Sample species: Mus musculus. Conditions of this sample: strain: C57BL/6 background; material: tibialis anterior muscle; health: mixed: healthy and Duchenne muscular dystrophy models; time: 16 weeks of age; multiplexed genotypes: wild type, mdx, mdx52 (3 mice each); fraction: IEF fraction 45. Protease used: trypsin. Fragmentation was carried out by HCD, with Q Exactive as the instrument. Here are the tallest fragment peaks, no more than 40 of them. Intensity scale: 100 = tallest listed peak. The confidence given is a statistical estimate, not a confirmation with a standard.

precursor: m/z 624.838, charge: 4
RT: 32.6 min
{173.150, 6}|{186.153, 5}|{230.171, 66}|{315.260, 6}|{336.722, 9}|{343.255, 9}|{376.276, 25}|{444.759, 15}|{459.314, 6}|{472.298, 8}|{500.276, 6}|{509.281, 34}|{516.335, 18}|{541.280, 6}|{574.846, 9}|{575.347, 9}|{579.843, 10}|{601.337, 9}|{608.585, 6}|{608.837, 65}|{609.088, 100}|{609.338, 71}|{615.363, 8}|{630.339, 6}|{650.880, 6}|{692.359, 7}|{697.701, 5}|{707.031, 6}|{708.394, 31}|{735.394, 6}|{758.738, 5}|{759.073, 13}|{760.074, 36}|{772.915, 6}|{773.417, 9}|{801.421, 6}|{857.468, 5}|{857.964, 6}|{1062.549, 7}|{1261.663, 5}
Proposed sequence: [TMT6plex]-LEEAEK[TMT6plex]AADESERGM[Oxidation]K[TMT6plex]
P(correct): 0.99
Could also be: n/a
Mods: a TMT 6/10/11-plex tag on the N-terminus, a TMT 6/10/11-plex tag on K6, oxidation on M15 and a TMT 6/10/11-plex tag on K16; Monoisotopic mass: 2495.3146 Da; Intensity explained: 74%; Observed mass: 2495.323 Da; Order taken from the database: A4-E5, S11-M15
Labelled peaks:
{173.150, 6} (?)|{186.153, 5} (?)|{230.171, 66} (cleaved tag)|{315.260, 6} (a1)|{336.722, 9} (?)|{343.255, 9} (b1)|{376.276, 25} (y1)|{444.759, 15} (?)|{459.314, 6} (y2-CH4SO)|{472.298, 8} (b2)|{500.276, 6} (?)|{509.281, 34} (y7-CH4SO++)|{516.335, 18} (y3-CH4SO)|{541.280, 6} (y7++)|{574.846, 9} (?)|{575.347, 9} (?)|{579.843, 10} (b6++)|{601.337, 9} (b3)|{608.585, 6} (?)|{608.837, 65} (precursor-CH4SO++++)|{609.088, 100} (precursor-CH4SO++++ M+1)|{609.338, 71} (precursor-CH4SO++++ M+2)|{615.363, 8} (b7++)|{630.339, 6} (?)|{650.880, 6} (b8++)|{692.359, 7} (?)|{697.701, 5} (?)|{707.031, 6} (?)|{708.394, 31} (b9++)|{735.394, 6} (?)|{758.738, 5} (?)|{759.073, 13} (?)|{760.074, 36} (?)|{772.915, 6} (b10++)|{773.417, 9} (b10++ M+1)|{801.421, 6} (b5)|{857.468, 5} (?)|{857.964, 6} (?)|{1062.549, 7} (?)|{1261.663, 5} (?)